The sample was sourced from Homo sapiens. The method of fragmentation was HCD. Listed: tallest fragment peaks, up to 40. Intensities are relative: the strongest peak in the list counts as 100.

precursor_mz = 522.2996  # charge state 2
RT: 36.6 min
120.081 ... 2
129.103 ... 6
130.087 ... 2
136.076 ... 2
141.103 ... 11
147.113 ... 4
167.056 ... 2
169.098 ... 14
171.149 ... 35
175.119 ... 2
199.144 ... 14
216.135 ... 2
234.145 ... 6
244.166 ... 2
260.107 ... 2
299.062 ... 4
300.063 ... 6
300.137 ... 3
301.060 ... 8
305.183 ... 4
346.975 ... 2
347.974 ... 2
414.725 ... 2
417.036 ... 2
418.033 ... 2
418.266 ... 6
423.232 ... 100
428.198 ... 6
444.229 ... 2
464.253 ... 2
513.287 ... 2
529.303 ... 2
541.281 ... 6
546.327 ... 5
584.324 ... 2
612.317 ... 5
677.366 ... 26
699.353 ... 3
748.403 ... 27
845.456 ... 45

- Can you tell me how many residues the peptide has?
  The peptide has 10 residues.

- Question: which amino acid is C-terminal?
  K (lysine).

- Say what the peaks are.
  {"147.113": "y1", "234.145": "y2", "305.183": "y3", "418.266": "y4", "546.327": "y5", "677.366": "y6", "748.403": "y7", "845.456": "y8", "423.232": "y8^2+", "199.144": "b2", "129.103": "y1-H2O", "130.087": "y1-NH3", "216.135": "y2-H2O", "529.303": "y5-NH3", "464.253": "y9-NH3^2+", "171.149": "a2", "141.103": "int. PA-CO", "169.098": "int. PA", "260.107": "int. MQ", "300.137": "int. PAM", "428.198": "int. PAMQ", "444.229": "int. AMQL", "541.281": "int. PAMQL", "612.317": "int. PAMQLA"}

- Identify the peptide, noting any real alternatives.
  VVPAMQLASK
Estimated confidence: 0.99
Runners-up: none

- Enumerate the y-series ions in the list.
  y1, y2, y3, y4, y5, y6, y7 and y8.